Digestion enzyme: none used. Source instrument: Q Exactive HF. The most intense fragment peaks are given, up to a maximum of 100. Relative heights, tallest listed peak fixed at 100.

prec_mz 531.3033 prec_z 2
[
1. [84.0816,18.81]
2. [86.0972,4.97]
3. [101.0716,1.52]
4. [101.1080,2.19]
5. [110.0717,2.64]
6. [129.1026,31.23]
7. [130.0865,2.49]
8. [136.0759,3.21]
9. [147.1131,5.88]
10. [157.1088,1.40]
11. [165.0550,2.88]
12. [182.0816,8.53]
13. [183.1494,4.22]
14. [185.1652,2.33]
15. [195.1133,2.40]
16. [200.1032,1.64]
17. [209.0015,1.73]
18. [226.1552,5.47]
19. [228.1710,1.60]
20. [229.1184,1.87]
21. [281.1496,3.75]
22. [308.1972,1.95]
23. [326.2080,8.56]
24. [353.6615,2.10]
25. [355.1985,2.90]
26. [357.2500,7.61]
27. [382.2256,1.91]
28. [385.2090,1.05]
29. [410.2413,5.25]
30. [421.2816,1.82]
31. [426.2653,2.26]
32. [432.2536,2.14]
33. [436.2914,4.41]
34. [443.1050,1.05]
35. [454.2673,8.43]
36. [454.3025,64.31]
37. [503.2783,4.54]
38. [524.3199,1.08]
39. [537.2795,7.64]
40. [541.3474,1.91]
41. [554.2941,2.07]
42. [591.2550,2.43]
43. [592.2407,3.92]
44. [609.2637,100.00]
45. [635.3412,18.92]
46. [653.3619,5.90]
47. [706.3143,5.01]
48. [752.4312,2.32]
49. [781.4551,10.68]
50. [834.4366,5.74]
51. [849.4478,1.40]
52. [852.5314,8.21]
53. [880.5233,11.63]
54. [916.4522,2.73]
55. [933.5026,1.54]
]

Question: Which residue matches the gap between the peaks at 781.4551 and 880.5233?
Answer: The distance between the peaks is 99.0682, which fits the residue mass of valine (V), 99.0684.

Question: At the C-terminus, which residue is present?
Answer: Tyrosine, Y.

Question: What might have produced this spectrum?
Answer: KVAQPKEVY
Posterior probability: 98%

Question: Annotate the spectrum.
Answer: 182.0816 (y1); 281.1496 (y2); 635.3412 (y5); 834.4366 (y7); 933.5026 (y8); 228.1710 (b2); 524.3199 (b5); 781.4551 (b7); 880.5233 (b8); 410.2413 (b4-NH3); 382.2256 (b7-H2O++); 432.2536 (b8-NH3++); 101.1080 (a1); 852.5314 (a8); 84.0816 (imm K-NH3); 101.0716 (imm Q); 136.0759 (imm Y)
Probably mixed in: RSYSDPPLK [z=2] - 147.1131 (y1); 357.2500 (y3); 454.3025 (y4); 609.2637 (b5); 706.3143 (b6); 916.4522 (b8)